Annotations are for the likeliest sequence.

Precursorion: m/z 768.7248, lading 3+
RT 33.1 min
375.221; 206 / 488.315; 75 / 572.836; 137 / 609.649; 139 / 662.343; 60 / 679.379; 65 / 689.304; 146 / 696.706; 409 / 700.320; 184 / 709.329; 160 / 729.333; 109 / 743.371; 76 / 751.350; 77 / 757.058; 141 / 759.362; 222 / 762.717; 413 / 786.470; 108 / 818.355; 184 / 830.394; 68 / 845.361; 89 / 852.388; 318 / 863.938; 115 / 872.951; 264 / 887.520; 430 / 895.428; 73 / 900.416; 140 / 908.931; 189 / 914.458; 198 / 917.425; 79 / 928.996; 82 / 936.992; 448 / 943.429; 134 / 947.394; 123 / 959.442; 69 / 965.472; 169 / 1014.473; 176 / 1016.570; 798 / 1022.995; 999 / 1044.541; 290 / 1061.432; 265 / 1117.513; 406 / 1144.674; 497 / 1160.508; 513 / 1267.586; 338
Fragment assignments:
375.22 y3+ +DIK
488.32 y4+ +L
786.47 y7+ +ANL
887.52 y8+ +T
1016.57 y9+ +E
1144.67 y10+ +K
572.84 y10++
679.38 y12++ +NV
872.95 y15++ +EEE
936.99 y16++ +K
1044.54 y18++ +SQ
689.30 b6+
818.36 b7+ +E
947.39 b8+ +E
1061.43 b9+ +N
1160.51 b10+ +V
709.33 b12++ +KE
852.39 b15++ +TAN
908.93 b16++ +L
965.47 b17++ +L
1023.00 b18++ +D
863.94 y15-H2O++
700.32 b12-H2O++
751.35 b13-NH3++
900.42 b16-NH3++
1014.47 b18-NH3++
762.72 parent-H2O+++
Best candidate: SESQKEEENVKETANLLDIK [0.99]
PTMs: none; Theoretical neutral mass: 2303.1492 Da; Explained intensity: 74%; Backbone bonds with an ion: 15 of 19; From protein: Nucleic acid-binding, OB-fold-like protein (F24G16.250, Q9M1X8); Protein positions: 93-112; Taxon: Arabidopsis thaliana; Stretches of unproven order: S1-E2, S3-Q4, A14-N15, I19-K20

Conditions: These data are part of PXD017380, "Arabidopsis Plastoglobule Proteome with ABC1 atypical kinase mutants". Sample source (organism): Arabidopsis thaliana. Conditions of this sample: strain: Col-0; time: 2.5 weeks growth; medium: soil, 16 hour photoperiod. Protein digestion was performed with trypsin. For these measurements the instrument was Q Exactive.